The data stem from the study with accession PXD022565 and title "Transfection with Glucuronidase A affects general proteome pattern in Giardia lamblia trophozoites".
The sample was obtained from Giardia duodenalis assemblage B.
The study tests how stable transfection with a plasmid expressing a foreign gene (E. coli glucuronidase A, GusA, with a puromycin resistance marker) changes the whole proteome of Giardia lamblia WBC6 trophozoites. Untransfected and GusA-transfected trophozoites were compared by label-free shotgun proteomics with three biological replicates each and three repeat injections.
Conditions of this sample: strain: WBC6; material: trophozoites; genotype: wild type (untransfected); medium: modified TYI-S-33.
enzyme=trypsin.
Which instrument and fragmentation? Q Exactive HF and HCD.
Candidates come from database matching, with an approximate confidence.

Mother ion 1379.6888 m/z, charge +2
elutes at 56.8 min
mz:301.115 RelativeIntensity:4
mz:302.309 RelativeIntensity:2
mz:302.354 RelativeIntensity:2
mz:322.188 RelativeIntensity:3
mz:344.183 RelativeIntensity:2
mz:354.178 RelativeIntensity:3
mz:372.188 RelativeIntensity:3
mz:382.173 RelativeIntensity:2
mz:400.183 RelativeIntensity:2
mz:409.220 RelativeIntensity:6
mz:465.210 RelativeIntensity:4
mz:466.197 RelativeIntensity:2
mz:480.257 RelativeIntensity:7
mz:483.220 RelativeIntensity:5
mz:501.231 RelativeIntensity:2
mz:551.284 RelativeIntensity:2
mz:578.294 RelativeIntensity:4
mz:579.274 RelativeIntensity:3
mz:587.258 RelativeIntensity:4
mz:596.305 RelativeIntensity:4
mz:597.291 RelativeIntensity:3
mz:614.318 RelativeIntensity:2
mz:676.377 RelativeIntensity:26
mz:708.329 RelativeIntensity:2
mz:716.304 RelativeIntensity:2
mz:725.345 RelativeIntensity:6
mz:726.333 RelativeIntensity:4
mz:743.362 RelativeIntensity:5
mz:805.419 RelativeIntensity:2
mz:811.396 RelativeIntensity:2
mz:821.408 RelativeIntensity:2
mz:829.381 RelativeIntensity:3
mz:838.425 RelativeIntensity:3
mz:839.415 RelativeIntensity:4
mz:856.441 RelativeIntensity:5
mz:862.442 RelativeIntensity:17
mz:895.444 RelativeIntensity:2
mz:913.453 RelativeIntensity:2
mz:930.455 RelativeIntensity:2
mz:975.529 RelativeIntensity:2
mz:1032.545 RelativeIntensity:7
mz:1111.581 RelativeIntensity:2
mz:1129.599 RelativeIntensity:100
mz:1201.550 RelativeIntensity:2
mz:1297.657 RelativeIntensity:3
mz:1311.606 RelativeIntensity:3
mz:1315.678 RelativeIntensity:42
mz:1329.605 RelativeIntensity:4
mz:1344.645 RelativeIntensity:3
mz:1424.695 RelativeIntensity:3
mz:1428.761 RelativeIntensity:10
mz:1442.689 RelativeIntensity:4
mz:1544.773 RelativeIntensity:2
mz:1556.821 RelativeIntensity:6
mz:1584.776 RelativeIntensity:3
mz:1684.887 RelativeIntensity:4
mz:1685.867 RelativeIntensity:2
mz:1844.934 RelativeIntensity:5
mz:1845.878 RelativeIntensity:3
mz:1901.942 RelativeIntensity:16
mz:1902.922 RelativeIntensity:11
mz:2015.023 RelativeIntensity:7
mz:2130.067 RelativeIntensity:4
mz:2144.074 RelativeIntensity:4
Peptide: EGNVTLELGC[Carbamidomethyl]QQIWPGLGEPVASFR selected as M+1, probable
Modified residues: carbamidomethylation on C10 | Molecular formula: C122H189N33O38S | Theoretical neutral mass: 2756.3592 Da | Explained intensity: 84%
Ion assignments:
m/z 1129.60: y11
m/z 1315.68: y12
m/z 676.38: y6
m/z 862.44: y8
m/z 1901.94: y17
m/z 1428.76: y13
m/z 480.26: y4
m/z 2015.02: y18
m/z 1032.55: y10
m/z 409.22: y3
m/z 1556.82: y14
m/z 725.35: b7-H2O
m/z 856.44: b8
m/z 743.36: b7
m/z 1844.93: y16
m/z 483.22: b5-H2O
m/z 301.12: b3
m/z 726.33: b7-NH3
m/z 596.31: b6-H2O
m/z 839.42: b8-NH3
m/z 2144.07: y19
m/z 1684.89: y15
m/z 1442.69: b13
m/z 1329.61: b12
m/z 322.19: y2
m/z 597.29: b6-NH3
m/z 838.43: b8-H2O
m/z 1424.70: b13-H2O
m/z 1311.61: b12-H2O
m/z 372.19: a4
m/z 1297.66: y12-H2O
m/z 805.42: y7
m/z 975.53: y9
m/z 400.18: b4
m/z 1111.58: y11-H2O
m/z 614.32: b6
m/z 382.17: b4-H2O
m/z 501.23: b5
m/z 895.44: b9-H2O
m/z 551.28: internal PGLGEP
m/z 913.45: b9
m/z 1201.55: b11
m/z 344.18: internal TLE